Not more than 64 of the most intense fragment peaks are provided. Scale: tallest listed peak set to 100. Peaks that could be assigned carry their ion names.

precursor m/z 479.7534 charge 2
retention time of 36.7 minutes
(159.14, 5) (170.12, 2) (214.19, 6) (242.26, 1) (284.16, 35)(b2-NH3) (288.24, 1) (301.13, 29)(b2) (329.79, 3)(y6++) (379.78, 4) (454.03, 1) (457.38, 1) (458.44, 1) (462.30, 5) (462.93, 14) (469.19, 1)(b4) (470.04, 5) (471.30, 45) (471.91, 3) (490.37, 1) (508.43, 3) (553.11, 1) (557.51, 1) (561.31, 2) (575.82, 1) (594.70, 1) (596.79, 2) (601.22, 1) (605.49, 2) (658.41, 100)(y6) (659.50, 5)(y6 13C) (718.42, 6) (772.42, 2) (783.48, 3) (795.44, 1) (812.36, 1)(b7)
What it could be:
1. WNPATLEK	secure
Mods: none
Calculated mass: 957.4920 Da
Explained intensity: 59%
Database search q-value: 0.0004
Measured neutral mass: 957.492 Da
Residues the ladder does not order: W1-N2, P3-A4, T5-E7

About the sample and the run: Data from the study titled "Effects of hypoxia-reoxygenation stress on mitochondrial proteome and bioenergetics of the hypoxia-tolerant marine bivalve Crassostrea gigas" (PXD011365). Origin (species): Magallana gigas. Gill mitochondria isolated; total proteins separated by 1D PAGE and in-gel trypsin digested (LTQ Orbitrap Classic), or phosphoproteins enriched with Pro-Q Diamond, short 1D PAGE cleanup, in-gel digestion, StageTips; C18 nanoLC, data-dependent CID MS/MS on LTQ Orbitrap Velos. Protease used: trypsin. Fragmentation used: CID. Fragment masses are of low resolution, good to about 0.5 m/z.